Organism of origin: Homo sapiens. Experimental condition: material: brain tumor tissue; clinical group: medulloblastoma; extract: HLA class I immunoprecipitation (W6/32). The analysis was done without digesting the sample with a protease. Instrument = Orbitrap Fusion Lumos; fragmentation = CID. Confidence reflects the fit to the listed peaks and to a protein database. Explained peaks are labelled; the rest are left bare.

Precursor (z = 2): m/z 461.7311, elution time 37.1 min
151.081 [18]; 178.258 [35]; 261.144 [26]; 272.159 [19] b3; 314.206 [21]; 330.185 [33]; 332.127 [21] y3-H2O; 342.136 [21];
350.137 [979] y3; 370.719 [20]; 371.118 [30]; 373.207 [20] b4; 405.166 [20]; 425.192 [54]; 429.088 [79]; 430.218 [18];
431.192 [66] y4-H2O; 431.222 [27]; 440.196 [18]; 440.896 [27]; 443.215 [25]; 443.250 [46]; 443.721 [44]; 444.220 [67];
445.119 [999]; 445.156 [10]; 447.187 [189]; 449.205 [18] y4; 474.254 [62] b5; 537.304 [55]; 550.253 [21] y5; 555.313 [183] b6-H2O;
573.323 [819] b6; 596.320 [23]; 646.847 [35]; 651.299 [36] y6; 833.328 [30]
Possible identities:
1) TAVTTVPSM(ox)	very strong, 99%
Precursor error: -0.1 ppm | Matched intensity: 53% | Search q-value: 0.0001 | Observed mass: 921.448 Da